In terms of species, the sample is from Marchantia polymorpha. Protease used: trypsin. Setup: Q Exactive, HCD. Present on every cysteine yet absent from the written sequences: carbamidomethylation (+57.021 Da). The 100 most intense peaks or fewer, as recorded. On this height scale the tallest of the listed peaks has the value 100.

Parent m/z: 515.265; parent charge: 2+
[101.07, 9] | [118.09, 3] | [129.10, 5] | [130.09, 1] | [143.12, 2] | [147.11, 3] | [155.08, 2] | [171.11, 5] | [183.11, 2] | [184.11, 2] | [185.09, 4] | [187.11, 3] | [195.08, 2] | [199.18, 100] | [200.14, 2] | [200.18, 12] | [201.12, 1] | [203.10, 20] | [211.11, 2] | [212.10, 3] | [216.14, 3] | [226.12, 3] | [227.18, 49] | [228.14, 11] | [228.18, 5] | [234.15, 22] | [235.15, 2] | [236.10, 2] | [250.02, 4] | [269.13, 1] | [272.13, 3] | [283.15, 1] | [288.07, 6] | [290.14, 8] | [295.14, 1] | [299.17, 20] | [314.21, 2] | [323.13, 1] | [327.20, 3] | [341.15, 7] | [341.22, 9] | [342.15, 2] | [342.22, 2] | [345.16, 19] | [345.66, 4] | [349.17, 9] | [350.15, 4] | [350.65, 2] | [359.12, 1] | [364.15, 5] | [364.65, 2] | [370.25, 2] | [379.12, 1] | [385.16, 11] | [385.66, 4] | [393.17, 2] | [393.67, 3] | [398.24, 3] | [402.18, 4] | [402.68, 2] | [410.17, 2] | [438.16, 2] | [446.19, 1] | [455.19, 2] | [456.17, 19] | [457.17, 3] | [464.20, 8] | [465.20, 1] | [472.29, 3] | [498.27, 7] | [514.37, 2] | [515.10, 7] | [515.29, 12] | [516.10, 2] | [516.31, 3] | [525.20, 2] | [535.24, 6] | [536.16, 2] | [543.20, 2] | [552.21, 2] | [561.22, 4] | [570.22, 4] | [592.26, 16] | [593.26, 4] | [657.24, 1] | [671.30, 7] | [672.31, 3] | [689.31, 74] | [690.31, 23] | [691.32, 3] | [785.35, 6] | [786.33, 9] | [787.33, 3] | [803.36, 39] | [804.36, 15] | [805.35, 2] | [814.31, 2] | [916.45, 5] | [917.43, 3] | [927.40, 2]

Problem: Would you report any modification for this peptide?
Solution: Modifications to report: none.

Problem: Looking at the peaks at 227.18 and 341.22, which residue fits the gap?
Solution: Observed difference: 114.04. Matching residue: asparagine (N). Residue mass: 114.04.

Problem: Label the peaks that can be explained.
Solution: 147.11 = y1, 234.15 = y2, 349.17 = y3, 464.20 = y4, 535.24 = y5, 592.26 = y6, 689.31 = y7, 345.16 = y7 2+, 803.36 = y8, 402.18 = y8 2+, 916.45 = y9, 227.18 = b2, 341.22 = b3, 129.10 = y1-H2O, 130.09 = y1-NH3, 216.14 = y2-H2O, 446.19 = y4-H2O, 671.30 = y7-H2O, 785.35 = y8-H2O, 786.33 = y8-NH3, 393.17 = y8-H2O 2+, 393.67 = y8-NH3 2+, 199.18 = a2, 155.08 = int PG, 184.11 = int NP-CO, 200.14 = int IN-CO, 212.10 = int NP, 226.12 = int PGA, 228.14 = int IN, 269.13 = int NPG, 341.15 = int PGAD, 359.12 = int GADD, 456.17 = int PGADD, 543.20 = int PGADDS, 200.18 = a2 M+1, 228.18 = b2 M+1, 235.15 = y2 M+1, 342.15 = int PGAD M+1, 342.22 = b3 M+1, 345.66 = y7 2+ M+1, 402.68 = y8 2+ M+1, 465.20 = y4 M+1, 593.26 = y6 M+1, 672.31 = y7-H2O M+1, 690.31 = y7 M+1, 691.32 = y7 M+2, 787.33 = y8-NH3 M+1, 804.36 = y8 M+1

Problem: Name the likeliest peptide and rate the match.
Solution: IINPGADDSK (0.99)